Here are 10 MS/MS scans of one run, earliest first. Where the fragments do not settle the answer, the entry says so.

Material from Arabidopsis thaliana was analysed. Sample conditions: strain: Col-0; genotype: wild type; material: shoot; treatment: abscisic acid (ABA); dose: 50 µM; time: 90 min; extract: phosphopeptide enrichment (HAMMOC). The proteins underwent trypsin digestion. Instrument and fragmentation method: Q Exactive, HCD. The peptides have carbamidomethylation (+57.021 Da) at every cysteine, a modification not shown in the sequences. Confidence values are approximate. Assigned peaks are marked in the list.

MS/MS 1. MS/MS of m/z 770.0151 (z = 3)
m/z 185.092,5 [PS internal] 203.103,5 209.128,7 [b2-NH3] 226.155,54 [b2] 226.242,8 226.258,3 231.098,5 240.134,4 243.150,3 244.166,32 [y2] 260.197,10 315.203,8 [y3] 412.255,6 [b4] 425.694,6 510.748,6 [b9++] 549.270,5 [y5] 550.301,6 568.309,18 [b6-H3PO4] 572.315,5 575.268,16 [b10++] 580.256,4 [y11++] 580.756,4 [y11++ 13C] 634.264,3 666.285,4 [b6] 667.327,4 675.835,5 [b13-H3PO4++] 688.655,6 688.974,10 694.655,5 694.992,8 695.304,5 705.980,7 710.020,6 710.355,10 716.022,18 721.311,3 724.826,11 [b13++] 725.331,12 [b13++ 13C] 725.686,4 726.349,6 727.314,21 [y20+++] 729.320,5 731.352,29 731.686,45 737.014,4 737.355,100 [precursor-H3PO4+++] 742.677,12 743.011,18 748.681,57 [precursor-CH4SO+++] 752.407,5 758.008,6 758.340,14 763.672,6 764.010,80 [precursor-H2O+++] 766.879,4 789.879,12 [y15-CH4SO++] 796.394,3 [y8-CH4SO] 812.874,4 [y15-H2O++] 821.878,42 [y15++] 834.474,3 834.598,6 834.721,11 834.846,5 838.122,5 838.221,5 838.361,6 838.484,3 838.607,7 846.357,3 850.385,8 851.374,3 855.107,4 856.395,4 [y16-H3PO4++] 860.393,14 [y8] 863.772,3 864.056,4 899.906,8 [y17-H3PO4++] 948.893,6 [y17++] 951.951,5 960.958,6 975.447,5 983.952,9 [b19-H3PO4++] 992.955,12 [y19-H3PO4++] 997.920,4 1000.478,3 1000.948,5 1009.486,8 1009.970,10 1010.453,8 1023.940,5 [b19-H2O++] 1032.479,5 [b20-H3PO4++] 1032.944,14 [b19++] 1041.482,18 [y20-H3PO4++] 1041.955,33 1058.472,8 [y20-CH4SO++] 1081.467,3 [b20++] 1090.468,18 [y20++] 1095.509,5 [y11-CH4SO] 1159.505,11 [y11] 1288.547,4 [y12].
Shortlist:
1) KPSVSS(ph)PTREPSDSSHSM(ox)APK	0.90
2) KPSVS(ph)SPTREPSDSSHSM(ox)APK	0.05
Too few site-determining ions to place the modification firmly.
Molecular formula: C91H151N28O38PS
Backbone bonds with an ion: 11 of 20

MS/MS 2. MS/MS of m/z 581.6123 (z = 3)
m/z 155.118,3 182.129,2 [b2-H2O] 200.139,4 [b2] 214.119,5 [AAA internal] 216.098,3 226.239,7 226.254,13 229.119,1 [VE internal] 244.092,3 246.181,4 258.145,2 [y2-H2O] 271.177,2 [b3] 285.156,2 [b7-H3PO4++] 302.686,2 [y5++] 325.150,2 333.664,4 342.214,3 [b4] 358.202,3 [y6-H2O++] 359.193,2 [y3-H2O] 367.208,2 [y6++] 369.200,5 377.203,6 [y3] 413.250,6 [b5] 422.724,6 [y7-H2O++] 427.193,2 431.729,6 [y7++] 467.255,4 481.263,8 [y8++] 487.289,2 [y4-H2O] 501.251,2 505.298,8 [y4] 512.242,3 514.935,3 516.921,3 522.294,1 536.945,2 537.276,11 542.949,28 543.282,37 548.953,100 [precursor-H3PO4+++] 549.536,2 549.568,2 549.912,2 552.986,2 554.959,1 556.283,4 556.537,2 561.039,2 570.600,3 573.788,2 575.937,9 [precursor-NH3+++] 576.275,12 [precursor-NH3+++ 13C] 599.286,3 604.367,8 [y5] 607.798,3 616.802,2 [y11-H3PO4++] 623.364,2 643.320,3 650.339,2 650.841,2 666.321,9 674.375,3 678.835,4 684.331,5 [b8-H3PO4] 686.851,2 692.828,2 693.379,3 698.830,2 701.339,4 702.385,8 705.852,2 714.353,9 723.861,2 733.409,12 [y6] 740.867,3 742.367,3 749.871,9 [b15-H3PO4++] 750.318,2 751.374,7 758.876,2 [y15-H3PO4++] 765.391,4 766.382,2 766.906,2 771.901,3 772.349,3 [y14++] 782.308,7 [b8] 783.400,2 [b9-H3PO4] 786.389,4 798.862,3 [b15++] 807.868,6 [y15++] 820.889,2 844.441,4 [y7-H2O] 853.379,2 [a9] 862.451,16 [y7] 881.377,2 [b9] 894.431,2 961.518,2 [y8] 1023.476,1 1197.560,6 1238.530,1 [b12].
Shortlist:
1) KAAAAS(ph)SDVEEVKTEK	0.55
2) KAAAASS(ph)DVEEVKTEK	0.45
Too few site-determining ions to place the modification firmly.

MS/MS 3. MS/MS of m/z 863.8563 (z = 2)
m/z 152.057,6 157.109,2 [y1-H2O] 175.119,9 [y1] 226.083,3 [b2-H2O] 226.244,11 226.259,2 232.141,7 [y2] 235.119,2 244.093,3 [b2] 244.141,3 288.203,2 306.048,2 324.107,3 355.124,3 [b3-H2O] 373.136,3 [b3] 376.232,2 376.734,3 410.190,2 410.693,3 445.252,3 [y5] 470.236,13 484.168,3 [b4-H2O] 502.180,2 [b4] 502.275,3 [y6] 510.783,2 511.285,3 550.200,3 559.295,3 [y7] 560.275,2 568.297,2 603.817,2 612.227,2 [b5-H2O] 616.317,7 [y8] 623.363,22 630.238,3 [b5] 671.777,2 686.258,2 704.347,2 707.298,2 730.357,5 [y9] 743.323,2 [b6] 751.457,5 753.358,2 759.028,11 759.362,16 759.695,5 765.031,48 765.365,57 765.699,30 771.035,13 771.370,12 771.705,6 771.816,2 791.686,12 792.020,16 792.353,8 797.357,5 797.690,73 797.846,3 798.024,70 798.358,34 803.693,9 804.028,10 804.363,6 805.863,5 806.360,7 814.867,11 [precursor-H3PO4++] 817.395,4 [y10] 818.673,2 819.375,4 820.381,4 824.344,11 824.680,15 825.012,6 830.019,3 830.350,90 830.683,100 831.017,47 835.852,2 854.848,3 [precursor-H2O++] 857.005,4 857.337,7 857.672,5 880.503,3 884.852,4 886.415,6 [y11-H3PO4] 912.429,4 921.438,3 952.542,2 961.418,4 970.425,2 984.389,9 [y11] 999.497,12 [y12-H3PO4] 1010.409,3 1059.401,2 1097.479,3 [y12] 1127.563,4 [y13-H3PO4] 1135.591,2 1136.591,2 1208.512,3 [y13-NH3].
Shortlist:
1) ENEEQLS(ph)SNGGGGGVGR	0.90
Molecular formula: C63H104N23O32P
Backbone bonds with an ion: 13 of 16

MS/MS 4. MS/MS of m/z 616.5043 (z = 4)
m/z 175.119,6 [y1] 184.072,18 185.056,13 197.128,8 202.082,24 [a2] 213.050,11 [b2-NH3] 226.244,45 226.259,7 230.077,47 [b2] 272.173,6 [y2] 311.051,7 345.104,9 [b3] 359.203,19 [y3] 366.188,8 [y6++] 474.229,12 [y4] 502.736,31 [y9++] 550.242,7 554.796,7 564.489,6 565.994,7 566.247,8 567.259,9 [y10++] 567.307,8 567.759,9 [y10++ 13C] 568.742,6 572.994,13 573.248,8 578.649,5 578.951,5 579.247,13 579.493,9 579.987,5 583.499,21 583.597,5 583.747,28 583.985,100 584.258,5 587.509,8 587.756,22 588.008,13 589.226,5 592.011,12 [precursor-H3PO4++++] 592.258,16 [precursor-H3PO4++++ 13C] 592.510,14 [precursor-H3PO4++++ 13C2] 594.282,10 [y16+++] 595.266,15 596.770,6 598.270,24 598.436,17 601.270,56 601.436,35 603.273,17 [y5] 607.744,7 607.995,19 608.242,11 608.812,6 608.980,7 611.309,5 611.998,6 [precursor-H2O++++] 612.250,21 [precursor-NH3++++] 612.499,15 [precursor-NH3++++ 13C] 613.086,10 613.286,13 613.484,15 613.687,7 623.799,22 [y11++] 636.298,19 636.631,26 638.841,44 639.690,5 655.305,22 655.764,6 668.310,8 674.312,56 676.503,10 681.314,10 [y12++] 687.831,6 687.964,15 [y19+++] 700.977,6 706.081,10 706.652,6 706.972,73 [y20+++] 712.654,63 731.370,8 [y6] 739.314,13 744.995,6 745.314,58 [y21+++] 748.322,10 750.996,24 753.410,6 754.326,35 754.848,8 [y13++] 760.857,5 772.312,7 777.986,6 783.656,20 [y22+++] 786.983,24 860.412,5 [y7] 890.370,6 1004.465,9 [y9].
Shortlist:
1) NDDGGGS(ph)GSKFDLEGSEKEDSPR	0.55
2) NDDGGGSGS(ph)KFDLEGSEKEDSPR	0.40
Too few site-determining ions to place the modification firmly.

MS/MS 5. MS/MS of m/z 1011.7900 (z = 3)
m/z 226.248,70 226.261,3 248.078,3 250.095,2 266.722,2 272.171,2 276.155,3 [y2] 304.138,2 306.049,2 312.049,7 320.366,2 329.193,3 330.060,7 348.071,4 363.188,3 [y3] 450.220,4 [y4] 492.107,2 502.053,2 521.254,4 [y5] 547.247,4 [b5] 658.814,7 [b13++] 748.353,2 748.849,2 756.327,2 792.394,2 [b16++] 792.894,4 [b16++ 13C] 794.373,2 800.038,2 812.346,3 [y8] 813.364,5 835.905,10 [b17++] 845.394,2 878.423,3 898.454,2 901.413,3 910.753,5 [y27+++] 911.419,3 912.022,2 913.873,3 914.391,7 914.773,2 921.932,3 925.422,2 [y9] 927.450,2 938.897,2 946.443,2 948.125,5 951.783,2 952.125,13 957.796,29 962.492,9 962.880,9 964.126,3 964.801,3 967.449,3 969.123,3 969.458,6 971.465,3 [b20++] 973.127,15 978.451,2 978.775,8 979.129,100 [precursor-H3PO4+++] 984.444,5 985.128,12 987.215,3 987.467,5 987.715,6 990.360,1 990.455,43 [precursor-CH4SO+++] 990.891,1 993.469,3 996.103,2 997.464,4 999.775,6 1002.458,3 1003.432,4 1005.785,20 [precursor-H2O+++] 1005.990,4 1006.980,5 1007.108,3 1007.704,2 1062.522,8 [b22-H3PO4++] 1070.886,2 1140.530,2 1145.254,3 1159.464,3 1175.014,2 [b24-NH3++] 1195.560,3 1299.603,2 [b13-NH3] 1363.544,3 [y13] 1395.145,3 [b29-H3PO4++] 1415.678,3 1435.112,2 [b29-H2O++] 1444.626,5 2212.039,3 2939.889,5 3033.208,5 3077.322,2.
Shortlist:
1) SSESRPGPSTSSRPGLSPSSS(ph)IGSM(ox)ASSEK	0.75
2) SSESRPGPSTSSRPGLSPSS(ph)SIGSM(ox)ASSEK	0.05
3) SSESRPGPSTSSRPGLSPS(ph)SSIGSM(ox)ASSEK	0.05
Too few site-determining ions to place the modification firmly.

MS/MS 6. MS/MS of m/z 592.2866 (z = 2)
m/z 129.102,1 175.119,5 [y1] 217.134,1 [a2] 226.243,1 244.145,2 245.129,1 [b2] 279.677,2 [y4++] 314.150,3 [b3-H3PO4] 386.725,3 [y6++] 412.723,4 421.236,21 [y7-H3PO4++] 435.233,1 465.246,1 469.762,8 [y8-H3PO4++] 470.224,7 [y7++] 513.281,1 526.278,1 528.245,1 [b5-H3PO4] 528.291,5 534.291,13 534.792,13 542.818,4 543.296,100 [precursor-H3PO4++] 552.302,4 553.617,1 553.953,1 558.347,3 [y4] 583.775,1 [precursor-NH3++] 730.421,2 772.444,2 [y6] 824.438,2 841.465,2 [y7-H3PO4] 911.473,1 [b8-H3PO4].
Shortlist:
1) FPS(ph)VDNIRR	0.99
Molecular formula: C48H79N16O17P
Backbone bonds with an ion: 4 of 8

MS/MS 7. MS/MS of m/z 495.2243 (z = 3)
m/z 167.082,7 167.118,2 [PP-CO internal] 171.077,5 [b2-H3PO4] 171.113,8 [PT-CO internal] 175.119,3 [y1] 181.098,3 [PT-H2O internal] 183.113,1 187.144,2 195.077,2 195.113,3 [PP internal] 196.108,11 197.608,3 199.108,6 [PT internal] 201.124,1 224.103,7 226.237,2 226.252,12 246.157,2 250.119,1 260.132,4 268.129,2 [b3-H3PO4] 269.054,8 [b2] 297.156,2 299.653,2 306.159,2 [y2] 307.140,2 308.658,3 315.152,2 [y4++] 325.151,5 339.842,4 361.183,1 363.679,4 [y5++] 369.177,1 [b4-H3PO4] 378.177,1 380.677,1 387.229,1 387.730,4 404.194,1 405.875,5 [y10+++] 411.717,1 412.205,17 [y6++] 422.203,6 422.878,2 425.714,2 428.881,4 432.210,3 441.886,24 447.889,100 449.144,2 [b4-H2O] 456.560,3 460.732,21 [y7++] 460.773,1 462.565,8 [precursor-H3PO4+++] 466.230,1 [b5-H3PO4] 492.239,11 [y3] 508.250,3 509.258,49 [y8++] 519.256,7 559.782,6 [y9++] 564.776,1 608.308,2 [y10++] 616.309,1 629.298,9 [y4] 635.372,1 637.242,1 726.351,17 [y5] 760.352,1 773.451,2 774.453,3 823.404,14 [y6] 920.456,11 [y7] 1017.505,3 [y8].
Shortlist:
1) TS(ph)PTPPPPHWMR	0.85
2) T(ph)SPTPPPPHWMR	0.10
Too few site-determining ions to place the modification firmly.
Molecular formula: C64H95N18O19PS
Backbone bonds with an ion: 10 of 11

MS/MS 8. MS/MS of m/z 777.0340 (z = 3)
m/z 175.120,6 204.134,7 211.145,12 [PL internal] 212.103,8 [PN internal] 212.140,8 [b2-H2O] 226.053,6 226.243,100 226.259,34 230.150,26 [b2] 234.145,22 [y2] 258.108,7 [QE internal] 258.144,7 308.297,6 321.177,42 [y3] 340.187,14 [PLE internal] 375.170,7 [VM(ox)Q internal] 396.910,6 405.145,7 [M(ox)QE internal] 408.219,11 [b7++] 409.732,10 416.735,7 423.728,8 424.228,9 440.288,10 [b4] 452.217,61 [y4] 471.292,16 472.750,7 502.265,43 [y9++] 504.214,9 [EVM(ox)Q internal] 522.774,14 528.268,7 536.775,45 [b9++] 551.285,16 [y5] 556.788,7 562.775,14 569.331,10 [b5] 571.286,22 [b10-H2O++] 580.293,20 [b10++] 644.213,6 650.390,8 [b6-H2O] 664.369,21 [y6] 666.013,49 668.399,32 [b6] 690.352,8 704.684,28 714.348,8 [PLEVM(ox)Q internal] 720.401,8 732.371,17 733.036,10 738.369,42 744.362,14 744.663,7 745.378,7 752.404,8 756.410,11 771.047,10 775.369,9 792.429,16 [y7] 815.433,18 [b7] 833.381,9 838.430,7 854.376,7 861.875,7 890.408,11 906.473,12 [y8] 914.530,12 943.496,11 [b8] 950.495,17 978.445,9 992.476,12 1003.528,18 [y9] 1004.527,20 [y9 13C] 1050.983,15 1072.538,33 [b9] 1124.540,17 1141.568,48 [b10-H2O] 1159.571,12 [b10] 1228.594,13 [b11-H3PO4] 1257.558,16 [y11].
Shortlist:
1) KTPLEVM(ox)QESS(ph)PNQLVMSSK	0.65
2) KTPLEVM(ox)QES(ph)SPNQLVMSSK	0.30
Too few site-determining ions to place the modification firmly.

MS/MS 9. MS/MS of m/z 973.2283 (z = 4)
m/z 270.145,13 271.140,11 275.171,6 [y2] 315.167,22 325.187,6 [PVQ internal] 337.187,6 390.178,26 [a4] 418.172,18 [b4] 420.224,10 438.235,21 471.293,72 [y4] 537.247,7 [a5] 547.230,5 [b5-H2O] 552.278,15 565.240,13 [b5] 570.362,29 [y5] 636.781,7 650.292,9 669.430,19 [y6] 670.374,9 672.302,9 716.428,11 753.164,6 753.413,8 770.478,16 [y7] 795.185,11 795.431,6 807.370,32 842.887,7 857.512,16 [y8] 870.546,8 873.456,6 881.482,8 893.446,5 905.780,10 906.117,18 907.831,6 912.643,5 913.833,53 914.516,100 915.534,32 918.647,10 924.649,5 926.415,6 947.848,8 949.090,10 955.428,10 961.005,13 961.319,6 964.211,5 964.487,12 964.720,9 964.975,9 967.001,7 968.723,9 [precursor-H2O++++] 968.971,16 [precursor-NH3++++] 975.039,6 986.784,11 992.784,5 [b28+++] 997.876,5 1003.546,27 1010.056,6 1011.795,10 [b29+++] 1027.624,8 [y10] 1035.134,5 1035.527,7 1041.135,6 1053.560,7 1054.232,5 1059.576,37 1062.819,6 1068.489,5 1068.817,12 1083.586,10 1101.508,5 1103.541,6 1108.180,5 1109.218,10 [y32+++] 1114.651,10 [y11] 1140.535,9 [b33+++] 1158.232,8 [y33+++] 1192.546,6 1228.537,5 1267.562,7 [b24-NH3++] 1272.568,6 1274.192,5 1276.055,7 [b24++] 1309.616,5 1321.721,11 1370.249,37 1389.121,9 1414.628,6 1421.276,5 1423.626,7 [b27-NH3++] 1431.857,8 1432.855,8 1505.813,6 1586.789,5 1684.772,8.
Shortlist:
1) SSGWFGGGATEEVKPKS(ph)PHSVEESPQSLGSTVVPVQK	0.35
2) SSGWFGGGATEEVKPKSPHSVEES(ph)PQSLGSTVVPVQK	0.35
3) SSGWFGGGAT(ph)EEVKPKSPHSVEESPQSLGSTVVPVQK	0.10
4) SSGWFGGGATEEVKPKSPHS(ph)VEESPQSLGSTVVPVQK	0.10
Too few site-determining ions to place the modification firmly.

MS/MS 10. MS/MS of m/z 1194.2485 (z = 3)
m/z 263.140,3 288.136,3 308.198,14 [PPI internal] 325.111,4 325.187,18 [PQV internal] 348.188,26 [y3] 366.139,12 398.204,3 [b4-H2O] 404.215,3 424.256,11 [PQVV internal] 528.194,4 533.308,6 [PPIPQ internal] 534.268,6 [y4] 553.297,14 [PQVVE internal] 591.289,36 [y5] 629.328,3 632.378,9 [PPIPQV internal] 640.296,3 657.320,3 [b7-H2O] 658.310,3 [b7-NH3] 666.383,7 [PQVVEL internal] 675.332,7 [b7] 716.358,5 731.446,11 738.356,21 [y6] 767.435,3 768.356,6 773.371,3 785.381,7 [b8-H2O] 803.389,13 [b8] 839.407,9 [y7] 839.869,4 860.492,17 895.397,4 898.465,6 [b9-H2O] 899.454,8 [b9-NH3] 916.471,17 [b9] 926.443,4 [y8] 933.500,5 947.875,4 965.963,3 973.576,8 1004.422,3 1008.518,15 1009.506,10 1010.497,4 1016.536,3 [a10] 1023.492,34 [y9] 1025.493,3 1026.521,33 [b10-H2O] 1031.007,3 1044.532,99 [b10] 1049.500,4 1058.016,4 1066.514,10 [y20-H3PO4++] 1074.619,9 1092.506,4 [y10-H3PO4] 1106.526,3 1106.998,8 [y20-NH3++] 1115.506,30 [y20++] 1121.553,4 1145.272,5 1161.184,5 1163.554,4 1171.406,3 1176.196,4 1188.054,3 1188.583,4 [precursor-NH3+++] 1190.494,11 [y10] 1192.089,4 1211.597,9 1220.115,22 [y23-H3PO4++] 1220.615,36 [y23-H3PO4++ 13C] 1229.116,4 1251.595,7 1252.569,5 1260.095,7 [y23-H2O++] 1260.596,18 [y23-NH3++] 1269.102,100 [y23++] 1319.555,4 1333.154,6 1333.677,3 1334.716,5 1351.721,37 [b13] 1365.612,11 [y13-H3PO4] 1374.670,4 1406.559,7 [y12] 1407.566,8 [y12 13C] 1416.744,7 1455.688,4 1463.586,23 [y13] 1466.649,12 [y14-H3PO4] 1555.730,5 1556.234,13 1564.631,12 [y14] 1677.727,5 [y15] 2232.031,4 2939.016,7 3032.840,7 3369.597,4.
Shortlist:
1) QLSSTGTQLQPPIPQVVELTGSES(ph)PSTFGWNSK	0.99
Molecular formula: C154H243N40O56P
Backbone bonds with an ion: 17 of 32